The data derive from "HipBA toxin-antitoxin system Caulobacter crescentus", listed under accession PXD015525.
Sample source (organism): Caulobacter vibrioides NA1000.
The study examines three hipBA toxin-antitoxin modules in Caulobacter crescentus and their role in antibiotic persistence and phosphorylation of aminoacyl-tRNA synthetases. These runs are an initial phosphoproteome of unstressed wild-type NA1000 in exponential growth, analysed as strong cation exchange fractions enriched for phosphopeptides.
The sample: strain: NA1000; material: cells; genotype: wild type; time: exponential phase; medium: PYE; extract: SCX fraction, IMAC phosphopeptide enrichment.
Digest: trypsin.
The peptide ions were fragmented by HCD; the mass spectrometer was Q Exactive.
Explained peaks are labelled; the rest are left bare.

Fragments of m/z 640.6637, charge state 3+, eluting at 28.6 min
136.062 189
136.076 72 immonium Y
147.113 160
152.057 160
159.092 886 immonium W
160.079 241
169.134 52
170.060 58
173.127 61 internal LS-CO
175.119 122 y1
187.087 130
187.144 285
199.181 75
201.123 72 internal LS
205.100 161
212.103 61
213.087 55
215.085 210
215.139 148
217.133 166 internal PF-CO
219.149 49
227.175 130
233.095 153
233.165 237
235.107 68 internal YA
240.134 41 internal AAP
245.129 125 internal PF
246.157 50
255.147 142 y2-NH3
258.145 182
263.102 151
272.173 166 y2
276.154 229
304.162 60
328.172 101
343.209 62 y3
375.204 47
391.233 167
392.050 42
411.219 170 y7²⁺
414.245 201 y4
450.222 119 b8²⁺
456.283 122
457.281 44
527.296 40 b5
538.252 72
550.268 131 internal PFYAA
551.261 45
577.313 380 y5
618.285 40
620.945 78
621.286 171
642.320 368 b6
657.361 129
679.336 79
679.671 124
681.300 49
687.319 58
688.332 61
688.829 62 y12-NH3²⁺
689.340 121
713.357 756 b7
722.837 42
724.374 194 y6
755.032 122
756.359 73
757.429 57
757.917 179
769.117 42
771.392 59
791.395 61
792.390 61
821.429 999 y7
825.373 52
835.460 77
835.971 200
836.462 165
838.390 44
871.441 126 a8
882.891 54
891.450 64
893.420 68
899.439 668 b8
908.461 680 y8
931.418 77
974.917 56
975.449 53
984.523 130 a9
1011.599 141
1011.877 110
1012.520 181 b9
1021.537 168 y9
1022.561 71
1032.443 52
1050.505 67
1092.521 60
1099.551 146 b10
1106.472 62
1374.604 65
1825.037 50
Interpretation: RIAADDAWLSPFYAAPR (prob. 0.99)
PTMs: none | Monoisotopic mass: 1918.9690 Da | Explained intensity: 52% | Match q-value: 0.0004 | Species: Caulobacter vibrioides | Neutral mass: 1918.969 Da